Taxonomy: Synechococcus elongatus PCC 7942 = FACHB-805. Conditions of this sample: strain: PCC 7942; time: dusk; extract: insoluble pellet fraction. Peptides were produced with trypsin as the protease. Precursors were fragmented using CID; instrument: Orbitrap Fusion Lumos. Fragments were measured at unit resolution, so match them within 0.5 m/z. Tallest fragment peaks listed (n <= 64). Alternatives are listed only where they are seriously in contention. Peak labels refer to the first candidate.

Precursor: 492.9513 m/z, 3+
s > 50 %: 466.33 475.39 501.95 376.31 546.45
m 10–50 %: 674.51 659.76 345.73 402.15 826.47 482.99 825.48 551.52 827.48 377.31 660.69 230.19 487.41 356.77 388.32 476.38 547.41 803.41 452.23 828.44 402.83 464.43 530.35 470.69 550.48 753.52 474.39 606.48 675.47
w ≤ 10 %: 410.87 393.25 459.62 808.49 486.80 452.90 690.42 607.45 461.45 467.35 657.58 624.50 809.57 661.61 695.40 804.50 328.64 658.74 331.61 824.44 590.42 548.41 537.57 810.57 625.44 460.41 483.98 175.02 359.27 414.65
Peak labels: 376.31 y1 | 475.39 y2 | 546.45 y3 | 674.51 y4 | 474.39 y6^2 | 393.25 b1 | 530.35 b2 | 690.42 b3 | 345.73 b3^2 | 803.41 b4 | 402.15 b4^2 | 466.33 b5^2 | 501.95 b6^2 | 551.52 b7^2 | 359.27 y1-NH3 | 377.31 y1 M+1 | 476.38 y2 M+1 | 547.41 y3 M+1 | 675.47 y4 M+1 | 804.50 b4 M+1
Best hit: [TMT6plex]-YHC[Carbamidomethyl]LQAVK[TMT6plex] (prob. 0.99)
PTMs: a TMT 6/10/11-plex tag on the N-terminus, carbamidomethylation on C3 and a TMT 6/10/11-plex tag on K8; Calculated monoisotopic mass: 1475.8325 Da; Precursor error: -0.3 ppm; Intensity explained: 56%; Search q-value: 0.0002; Neutral mass: 1475.832 Da; Order not fixed by the main ion series: none